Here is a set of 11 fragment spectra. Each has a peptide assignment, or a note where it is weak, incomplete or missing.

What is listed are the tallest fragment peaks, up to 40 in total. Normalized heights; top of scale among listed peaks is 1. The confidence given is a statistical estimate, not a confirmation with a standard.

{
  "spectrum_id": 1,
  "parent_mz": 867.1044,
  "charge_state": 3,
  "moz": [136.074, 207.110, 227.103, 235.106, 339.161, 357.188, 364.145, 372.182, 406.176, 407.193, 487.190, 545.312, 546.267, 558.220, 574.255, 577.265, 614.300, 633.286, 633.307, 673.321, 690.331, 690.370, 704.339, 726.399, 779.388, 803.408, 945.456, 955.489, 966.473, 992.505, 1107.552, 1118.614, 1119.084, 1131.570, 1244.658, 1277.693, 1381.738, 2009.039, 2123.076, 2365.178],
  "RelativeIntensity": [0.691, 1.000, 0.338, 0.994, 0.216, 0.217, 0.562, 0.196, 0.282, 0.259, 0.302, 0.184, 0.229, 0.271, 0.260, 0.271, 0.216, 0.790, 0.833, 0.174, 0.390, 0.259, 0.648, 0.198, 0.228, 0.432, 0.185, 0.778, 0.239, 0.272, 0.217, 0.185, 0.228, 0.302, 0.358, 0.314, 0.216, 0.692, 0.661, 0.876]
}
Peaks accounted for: y_3 +MEK (407.193) | y_5 +PE (633.286) | y_6 +A (704.339) | y_7 +V (803.408) | y_10 +SQL (1131.570) | y_11 +L (1244.658) | y_12 +H (1381.738) | y_16++ (955.489) | y_17 +V (2009.039) | y_18 +N (2123.076) | y_20 +EL (2365.178) | b_2 +AY (235.106) | b_3 +E (364.145) | b_5-NH3 (574.255) | b_6-NH3 (673.321) | a_2 (207.110) | internal PE (227.103) | internal PEME (487.190) | immonium Y (136.074)
Interpretation: AYELNVFSFFHLSQLVAPEMEK 99%
Share of listed intensity explained: 65%; Cleavages seen: 12 of 21

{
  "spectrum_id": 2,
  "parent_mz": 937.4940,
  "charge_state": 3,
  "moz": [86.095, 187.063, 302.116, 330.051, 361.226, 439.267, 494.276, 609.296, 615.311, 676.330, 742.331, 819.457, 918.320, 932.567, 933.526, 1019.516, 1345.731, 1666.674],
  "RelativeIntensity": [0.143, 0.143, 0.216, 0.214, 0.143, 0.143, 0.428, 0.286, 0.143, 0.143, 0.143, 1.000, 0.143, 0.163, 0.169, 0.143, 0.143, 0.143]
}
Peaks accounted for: y_4 (494.276) | y_5 +D (609.296) | y_12 (1345.731) | b_7 (676.330) | immonium L/I (86.095)
Interpretation: AVAFETGDIDLLYGNEGLLPLDTFAR 60%

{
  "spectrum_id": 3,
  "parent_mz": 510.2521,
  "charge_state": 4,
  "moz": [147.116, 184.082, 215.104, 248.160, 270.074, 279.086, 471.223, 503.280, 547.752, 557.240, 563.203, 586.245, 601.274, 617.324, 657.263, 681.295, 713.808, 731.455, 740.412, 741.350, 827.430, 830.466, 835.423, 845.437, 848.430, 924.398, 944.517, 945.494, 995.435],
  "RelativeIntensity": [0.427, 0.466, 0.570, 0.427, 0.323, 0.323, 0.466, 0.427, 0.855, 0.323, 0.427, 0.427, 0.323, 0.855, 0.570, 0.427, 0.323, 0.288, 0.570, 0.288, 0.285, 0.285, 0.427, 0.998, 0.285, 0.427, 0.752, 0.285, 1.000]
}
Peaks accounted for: y_4 (503.280) | y_5 +N (617.324) | y_7 +DL (845.437) | y_8 +V (944.517) | b_6 (681.295) | b_9 +GAD (924.398) | b_10 +A (995.435) | b_11++ +V (547.752) | y_7-H2O (827.430) | internal VD (215.104) | internal LNNE (471.223)
Interpretation: SEQHAQGADAVVDLNNELK 90%
Share of listed intensity explained: 51%; Cleavages seen: 7 of 18

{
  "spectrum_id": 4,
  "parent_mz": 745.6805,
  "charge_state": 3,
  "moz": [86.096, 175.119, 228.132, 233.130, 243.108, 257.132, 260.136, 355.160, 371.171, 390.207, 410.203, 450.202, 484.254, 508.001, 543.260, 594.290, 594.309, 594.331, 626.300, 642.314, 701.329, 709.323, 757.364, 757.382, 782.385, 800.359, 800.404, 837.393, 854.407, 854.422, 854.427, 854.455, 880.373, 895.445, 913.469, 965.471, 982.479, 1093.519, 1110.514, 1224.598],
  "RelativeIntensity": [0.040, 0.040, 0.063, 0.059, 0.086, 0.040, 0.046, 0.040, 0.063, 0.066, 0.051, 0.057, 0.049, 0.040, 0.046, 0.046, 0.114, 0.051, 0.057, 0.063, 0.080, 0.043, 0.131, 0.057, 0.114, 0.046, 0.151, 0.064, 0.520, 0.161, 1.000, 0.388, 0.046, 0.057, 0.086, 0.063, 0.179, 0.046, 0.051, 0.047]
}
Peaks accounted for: y_1 +R (175.119) | y_3 +NT (390.207) | y_5 +GF (594.309) | y_6 +Y (757.364) | y_7 +P (854.422) | y_8 +Q (982.479) | y_9 +Q (1110.514) | y_10 +N (1224.598) | y_4-H2O++ (260.136) | y_7-NH3 (837.393) | y_9-NH3 (1093.519) | y_14-NH3++ (782.385) | b_10-H3PO4 (913.469) | internal NQQ (371.171) | internal LNQQ (484.254) | immonium L/I (86.096)
Interpretation: GTVS[Phospho]TESGVLNQQPYGFNTR 35%; else GTVSTES[Phospho]GVLNQQPYGFNTR 20%; else GTVST[Phospho]ESGVLNQQPYGFNTR 15%; else GT[Phospho]VSTESGVLNQQPYGFNTR 15%
The fragments leave the site open.

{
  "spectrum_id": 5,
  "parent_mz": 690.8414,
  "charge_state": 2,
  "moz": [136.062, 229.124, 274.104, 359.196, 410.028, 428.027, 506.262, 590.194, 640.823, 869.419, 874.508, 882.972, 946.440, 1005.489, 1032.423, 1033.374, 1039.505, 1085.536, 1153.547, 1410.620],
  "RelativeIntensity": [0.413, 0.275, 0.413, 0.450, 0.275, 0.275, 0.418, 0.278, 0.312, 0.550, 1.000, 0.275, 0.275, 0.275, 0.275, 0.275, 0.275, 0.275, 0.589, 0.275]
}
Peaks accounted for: y_3 +PDK (359.196) | y_4 +F (506.262) | y_7 +FTD (869.419) | y_9 +GL (1039.505) | y_10 +N (1153.547)
Interpretation: AGVNGLFTDFPDK 90%
Share of listed intensity explained: 31%; Cleavages seen: 5 of 12

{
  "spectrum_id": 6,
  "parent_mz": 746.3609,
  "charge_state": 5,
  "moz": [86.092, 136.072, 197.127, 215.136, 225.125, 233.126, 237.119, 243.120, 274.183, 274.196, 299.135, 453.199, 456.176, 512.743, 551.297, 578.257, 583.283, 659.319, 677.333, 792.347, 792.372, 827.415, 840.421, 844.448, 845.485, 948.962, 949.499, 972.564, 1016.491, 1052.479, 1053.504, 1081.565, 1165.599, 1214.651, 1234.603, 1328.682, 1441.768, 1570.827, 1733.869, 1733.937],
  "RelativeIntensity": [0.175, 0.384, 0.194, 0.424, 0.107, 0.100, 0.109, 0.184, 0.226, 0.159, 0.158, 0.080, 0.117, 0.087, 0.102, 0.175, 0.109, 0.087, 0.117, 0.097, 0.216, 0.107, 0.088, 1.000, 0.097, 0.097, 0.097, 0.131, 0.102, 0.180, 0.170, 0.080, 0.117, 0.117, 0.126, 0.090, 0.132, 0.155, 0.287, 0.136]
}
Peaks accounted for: y_2 +VR (274.183) | y_7 (844.448) | y_10 +NQK (1214.651) | y_11 +N (1328.682) | y_12 +I (1441.768) | y_13 +E (1570.827) | y_14 +Y (1733.869) | y_15++ +Y (948.962) | y_7-NH3 (827.415) | b_2-H2O (225.125) | b_9-H2O (1016.491) | a_2 (215.136) | internal PDEVHV (677.333)
Interpretation: EIPDEVHVDPYLC[Carbamidomethyl]TYYYEINNQKPPFNDVR 90%
Share of listed intensity explained: 44%; Cleavages seen: 8 of 29

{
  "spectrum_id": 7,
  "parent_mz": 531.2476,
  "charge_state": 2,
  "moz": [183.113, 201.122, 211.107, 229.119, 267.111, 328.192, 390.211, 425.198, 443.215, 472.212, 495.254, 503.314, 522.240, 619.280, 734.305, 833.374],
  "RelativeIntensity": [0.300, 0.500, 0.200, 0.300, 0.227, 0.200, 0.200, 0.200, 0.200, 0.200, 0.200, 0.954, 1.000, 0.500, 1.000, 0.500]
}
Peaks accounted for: y_3 +C[Carbamidomethyl]HR (472.212) | y_4 +F (619.280) | y_5 +D (734.305) | y_6 +V (833.374) | b_2 +EV (229.119) | b_3 +V (328.192) | b_4 +D (443.215) | b_2-H2O (211.107) | a_2 (201.122) | precursor-H2O++ (522.240)
Interpretation: EVVDFC[Carbamidomethyl]HR 99%
Share of listed intensity explained: 69%; Cleavages seen: 4 of 7

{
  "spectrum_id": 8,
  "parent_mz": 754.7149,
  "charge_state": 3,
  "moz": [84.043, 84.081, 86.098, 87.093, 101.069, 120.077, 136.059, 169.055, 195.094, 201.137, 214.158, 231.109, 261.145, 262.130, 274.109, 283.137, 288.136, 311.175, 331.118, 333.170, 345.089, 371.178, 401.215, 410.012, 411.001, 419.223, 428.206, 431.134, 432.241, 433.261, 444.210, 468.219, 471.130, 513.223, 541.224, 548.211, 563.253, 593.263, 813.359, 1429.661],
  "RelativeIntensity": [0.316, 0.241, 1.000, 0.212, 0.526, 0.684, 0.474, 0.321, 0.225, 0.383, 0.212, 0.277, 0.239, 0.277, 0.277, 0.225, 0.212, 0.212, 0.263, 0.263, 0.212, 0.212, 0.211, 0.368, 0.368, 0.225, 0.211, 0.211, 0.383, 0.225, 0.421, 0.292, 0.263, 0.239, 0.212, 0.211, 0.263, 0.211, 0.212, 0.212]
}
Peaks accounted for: y_3 +ADK (333.170) | y_4 +V (432.241) | b_3 +DSQ (331.118) | b_4 +L (444.210) | immonium Q-NH3 (84.043) | immonium K-NH3 (84.081) | immonium L/I (86.098)
Interpretation: DSQLIGQFGVGFYSAFIVADK 60%

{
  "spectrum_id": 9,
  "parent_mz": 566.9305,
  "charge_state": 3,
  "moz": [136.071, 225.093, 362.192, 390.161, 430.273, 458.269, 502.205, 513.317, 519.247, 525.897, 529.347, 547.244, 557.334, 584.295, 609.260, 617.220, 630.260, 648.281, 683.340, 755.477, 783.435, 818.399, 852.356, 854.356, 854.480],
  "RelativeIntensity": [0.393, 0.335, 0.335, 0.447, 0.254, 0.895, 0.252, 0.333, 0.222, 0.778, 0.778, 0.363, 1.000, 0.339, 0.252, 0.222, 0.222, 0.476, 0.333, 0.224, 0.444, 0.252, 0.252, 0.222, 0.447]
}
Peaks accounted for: y_4 (617.220) | b_4 (458.269) | b_5 +V (557.334) | b_7 +PE (783.435) | b_8 +A (854.480) | y_5-H3PO4 (648.281) | y_7-CH4SO (852.356) | a_4 (430.273) | a_5 (529.347)
Interpretation: RISTVPEAVEM[Oxidation]QS[Phospho]R 90%
Share of listed intensity explained: 47%; Cleavages seen: 5 of 13

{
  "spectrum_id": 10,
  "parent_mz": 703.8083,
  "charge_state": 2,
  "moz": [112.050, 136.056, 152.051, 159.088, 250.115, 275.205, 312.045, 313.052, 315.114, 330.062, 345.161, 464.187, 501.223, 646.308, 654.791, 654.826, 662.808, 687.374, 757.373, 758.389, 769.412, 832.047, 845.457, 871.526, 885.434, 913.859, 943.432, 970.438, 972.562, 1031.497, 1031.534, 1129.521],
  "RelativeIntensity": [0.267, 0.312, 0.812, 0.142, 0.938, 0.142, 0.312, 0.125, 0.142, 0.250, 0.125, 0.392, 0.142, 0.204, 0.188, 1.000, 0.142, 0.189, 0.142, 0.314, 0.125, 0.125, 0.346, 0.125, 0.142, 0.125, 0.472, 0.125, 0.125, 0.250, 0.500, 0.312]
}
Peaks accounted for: y_2 +KK (275.205) | y_8 (943.432) | b_3 +NYW (464.187) | y_6-H3PO4 (687.374) | y_7-H3PO4 (758.389) | y_9-H3PO4 (1031.534) | a_2 (250.115) | precursor-H3PO4++ (654.826)
Interpretation: NYWSALDS[Phospho]DKK 75%; else NYWS[Phospho]ALDSDKK 5%
The fragments leave the site open.

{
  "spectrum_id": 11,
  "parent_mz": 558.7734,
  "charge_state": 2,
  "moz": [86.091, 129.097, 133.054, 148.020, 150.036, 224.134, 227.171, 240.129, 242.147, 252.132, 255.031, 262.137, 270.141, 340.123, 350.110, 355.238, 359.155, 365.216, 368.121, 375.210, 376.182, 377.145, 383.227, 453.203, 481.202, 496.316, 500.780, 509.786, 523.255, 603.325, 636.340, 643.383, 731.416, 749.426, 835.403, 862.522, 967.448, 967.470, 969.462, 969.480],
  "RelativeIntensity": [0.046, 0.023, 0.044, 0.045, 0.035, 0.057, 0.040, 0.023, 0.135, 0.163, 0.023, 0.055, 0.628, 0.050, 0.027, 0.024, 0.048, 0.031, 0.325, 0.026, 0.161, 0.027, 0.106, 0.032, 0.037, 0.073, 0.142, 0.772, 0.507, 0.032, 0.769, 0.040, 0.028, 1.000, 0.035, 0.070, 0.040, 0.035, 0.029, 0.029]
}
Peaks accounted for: y_2 +DK (262.137) | y_3 +N (376.182) | y_4 +F (523.255) | y_5 +L (636.340) | y_6 +L (749.426) | y_6++ (375.210) | b_3 +S[Phospho]SL (368.121) | b_4 +L (481.202) | y_3-NH3 (359.155) | y_6-H2O (731.416) | b_3-H3PO4 (270.141) | b_3-H2O (350.110) | b_4-H3PO4 (383.227) | b_5-H3PO4 (496.316) | b_6-H3PO4 (643.383) | a_3 (340.123) | precursor-H3PO4++ (509.786) | internal FND (377.145)
Interpretation: S[Phospho]SLLLFNDK 65%; else SS[Phospho]LLLFNDK 35%
The fragments leave the site open.

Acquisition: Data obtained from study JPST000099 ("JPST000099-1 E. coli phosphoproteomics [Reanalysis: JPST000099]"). This one is from Escherichia coli. The proteins were cleaved with trypsin. Measured on TripleTOF 5600.